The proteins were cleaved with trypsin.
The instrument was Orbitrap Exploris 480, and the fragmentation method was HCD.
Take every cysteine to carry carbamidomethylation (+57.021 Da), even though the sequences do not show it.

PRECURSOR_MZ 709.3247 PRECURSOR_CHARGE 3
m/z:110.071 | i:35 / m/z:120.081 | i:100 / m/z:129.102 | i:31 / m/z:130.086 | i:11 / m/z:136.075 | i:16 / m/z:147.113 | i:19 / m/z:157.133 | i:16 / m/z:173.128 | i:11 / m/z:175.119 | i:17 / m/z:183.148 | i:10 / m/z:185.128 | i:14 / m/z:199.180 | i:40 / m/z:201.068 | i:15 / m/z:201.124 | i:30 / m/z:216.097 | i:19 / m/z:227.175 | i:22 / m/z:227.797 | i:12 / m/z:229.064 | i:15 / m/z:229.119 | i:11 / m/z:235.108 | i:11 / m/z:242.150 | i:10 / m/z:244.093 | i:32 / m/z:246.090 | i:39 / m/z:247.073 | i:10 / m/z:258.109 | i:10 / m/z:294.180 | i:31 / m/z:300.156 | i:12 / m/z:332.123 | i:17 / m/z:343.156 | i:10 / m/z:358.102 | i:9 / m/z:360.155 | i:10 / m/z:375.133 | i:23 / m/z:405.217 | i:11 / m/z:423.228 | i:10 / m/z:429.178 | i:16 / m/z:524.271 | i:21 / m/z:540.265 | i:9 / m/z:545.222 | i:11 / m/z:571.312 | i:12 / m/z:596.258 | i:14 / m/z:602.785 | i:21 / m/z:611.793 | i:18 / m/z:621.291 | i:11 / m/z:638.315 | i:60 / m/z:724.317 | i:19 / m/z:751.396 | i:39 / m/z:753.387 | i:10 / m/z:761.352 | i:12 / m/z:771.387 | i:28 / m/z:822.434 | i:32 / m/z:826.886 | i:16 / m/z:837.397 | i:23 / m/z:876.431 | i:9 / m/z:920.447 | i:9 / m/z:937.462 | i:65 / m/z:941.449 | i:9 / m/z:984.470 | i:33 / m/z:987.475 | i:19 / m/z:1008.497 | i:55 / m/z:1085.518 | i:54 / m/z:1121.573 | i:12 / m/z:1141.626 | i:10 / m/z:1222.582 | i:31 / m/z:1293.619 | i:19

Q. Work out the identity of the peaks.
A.
175.12  y1
596.26  y4
724.32  y5
837.40  y6
984.47  y7
1085.52  y8
1222.58  y9
611.79  y9 2+
1293.62  y10
826.89  y13 2+
246.09  b2
375.13  b3
602.79  y9-H2O 2+
229.06  b2-NH3
358.10  b3-NH3
157.13  internal-LA-CO
185.13  internal-LA
201.12  internal-EV-CO
216.10  internal-NE-CO
229.12  internal-EV
242.15  internal-LQ
244.09  internal-NE
247.07  internal-MD
300.16  internal-DLA
360.16  internal-EVM
110.07  immonium H
120.08  immonium F

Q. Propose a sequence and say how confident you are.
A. MNEVMDLAHTFLQNFCR
Est. probability: 99%
Runners-up: n/a